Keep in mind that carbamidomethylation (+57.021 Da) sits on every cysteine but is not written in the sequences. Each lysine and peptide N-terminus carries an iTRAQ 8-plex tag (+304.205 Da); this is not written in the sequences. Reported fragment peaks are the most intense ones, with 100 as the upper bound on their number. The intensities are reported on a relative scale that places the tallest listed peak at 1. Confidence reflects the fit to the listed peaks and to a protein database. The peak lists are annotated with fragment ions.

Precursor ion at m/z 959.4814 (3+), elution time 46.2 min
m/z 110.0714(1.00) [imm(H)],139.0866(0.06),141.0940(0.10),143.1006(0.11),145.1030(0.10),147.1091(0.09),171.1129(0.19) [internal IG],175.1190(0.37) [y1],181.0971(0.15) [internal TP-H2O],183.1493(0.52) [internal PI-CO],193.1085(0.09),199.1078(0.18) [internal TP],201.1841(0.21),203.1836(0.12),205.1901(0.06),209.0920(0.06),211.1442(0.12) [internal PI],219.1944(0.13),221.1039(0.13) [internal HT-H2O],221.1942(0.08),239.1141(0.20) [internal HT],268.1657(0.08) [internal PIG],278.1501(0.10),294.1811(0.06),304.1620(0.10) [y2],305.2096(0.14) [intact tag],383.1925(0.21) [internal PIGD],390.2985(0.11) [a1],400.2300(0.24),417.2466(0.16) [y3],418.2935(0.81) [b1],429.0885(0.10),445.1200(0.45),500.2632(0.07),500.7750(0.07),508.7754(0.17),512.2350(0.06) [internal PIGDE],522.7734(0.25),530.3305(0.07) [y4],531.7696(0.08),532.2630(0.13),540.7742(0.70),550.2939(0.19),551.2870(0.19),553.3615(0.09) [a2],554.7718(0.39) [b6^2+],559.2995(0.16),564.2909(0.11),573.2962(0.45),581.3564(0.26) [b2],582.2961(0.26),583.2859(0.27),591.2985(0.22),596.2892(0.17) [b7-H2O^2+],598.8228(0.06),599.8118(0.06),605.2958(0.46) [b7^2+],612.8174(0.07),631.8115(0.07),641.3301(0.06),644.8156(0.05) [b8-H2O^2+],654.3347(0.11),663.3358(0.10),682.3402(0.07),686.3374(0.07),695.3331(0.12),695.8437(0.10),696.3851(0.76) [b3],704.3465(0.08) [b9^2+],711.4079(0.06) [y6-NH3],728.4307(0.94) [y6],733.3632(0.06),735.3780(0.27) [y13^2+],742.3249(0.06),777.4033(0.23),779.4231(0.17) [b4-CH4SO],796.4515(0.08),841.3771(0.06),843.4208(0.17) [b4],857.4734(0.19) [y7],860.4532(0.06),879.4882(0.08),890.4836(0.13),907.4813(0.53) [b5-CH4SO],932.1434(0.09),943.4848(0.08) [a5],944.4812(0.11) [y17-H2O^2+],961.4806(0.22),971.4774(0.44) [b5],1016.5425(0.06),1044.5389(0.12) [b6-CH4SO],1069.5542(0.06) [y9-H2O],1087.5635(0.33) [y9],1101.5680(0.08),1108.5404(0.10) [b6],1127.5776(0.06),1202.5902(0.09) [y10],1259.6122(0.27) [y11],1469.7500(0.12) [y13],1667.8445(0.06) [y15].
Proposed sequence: LYDM[Oxidation]QHTPTPIGDETEPTIIER
Match probability: 99%
Other contenders: none
Mods: oxidation on M4 | Calculated mass: 2875.4216 Da | Bond coverage: 17 of 21 | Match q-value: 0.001 | Precursor neutral mass: 2875.422 Da | Residues whose order the peaks leave open: P8-T9, P10-I11, E14-T15, P17-T18

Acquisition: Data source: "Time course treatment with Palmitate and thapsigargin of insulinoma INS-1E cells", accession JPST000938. organism=Rattus rattus. Sample conditions: material: INS-1E insulinoma cells; strain: INS-1E. The protease used was trypsin. The mass spectrometer used was LTQ Orbitrap Velos, with HCD as the fragmentation method.